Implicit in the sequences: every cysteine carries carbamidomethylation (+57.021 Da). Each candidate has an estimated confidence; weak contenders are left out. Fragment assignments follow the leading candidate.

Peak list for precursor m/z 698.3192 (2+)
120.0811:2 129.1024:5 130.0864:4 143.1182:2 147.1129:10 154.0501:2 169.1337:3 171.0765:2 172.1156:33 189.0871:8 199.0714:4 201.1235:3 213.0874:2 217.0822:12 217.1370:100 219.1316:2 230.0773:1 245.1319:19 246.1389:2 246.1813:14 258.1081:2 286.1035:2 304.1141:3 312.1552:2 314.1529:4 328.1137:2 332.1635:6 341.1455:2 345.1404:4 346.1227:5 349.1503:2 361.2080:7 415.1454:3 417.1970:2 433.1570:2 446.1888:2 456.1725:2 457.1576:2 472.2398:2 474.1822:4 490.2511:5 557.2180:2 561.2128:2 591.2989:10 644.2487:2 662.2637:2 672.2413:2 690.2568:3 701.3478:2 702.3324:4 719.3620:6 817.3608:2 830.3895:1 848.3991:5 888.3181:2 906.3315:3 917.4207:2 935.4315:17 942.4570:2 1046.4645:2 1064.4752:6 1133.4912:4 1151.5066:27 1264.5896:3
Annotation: y1+ = 147.1129 | y2+ = 246.1813 | y3+ = 361.2080 | y4+ = 490.2511 | y5+ = 591.2989 | y6+ = 719.3620 | y7+ = 848.3991 | y8+ = 935.4315 | y9+ = 1064.4752 | y10+ = 1151.5066 | y11+ = 1264.5896 | b2+ = 245.1319 | b3+ = 332.1635 | y1-H2O+ = 129.1024 | y1-NH3+ = 130.0864 | y4-H2O+ = 472.2398 | y6-H2O+ = 701.3478 | y6-NH3+ = 702.3324 | y7-H2O+ = 830.3895 | y8-H2O+ = 917.4207 | y9-H2O+ = 1046.4645 | y10-H2O+ = 1133.4912 | b3-H2O+ = 314.1529 | a2+ = 217.1370 | int(SE-CO) = 189.0871 | int(SE-H2O) = 199.0714 | int(LS) = 201.1235 | int(SE) = 217.0822 | int(EQ) = 258.1081 | int(SES-H2O) = 286.1035 | int(SES) = 304.1141 | int(ESE-H2O) = 328.1137 | int(SEQ) = 345.1404 | int(ESE) = 346.1227 | int(LSES) = 417.1970 | int(SESE) = 433.1570 | int(SEQT) = 446.1888 | int(ESEQ) = 474.1822
Candidate peptides:
1. MLSESEQTEDVK [0.99]
Mods: none; Elemental formula: C56H94N14O25S; Theoretical neutral mass: 1394.6235 Da; Explained intensity: 79%; Observed mass: 1394.624 Da

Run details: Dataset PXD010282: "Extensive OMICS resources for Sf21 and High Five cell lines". The study's record names Spodoptera frugiperda and Trichoplusia ni. Experimental condition: strain: Sf21; material: cells; extract: tryptic peptides, high pH reversed-phase prefractionated; method: MaxQuant Andromeda peak list, HCD FTMS. Proteins were digested with trypsin. The peak lists were processed by MaxQuant, which moves fragments of known charge to their 1+ m/z.